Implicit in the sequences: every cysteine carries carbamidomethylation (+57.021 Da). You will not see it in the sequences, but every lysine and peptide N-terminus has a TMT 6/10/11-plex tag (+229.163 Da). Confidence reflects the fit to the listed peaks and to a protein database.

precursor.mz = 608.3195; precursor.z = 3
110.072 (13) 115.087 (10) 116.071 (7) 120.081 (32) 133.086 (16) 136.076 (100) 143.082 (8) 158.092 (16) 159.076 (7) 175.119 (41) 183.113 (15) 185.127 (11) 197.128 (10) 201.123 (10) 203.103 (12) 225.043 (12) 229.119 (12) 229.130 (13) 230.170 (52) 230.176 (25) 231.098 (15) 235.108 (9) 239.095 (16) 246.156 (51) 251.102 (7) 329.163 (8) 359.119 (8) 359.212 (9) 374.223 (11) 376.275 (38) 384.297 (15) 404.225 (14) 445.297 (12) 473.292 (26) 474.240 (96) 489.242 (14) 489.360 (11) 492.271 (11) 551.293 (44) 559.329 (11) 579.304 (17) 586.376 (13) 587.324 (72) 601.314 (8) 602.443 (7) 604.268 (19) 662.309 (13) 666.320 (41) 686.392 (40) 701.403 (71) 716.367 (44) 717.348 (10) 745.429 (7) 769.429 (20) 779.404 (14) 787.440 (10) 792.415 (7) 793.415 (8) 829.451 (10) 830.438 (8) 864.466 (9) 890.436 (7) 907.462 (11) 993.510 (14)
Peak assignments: 175.119 (y1+ +R); 246.156 (y2+ +A); 404.225 (y4+ +SA); 551.293 (y5+ +F); 666.320 (y6+ +D); 779.404 (y7+ +I); 907.462 (y8+ +Q); 359.212 (b1+ +E); 474.240 (b2+ +D); 587.324 (b3+ +I); 686.392 (b4+ +V); 787.440 (b5+ +T); 158.092 (y1-NH3+); 229.130 (y2-NH3+); 890.436 (y8-NH3+); 769.429 (b5-H2O+); 559.329 (a3+); 115.087 (internal-AA-CO); 143.082 (internal-AA); 159.076 (internal-SA); 183.113 (internal-VT-H2O); 201.123 (internal-VT); 203.103 (internal-TE-CO); 229.119 (internal-DI); 231.098 (internal-TE); 235.108 (internal-FS); 120.081 (imm(F)); 230.170 (whole tag)
Candidates, best first:
1. EDIVTEQIDFSAAR, 0.99
Calculated monoisotopic mass: 1821.9311 Da | Precursor mass error: +3.0 ppm | Explained intensity: 52% | Bond coverage: 12 of 13 | From protein: PALM2-AKAP2 fusion protein (PALM2AKAP2, Q9Y2D5) | Residues: 545-558 | Taxon: Homo sapiens

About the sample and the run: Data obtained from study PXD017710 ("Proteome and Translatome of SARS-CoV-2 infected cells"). Organism(s): Homo sapiens. Sample conditions: run type: fraction series; material: cells; fraction: 2. Cleaved with trypsin. The instrument in this experiment was Q Exactive HF; ions were fragmented by HCD.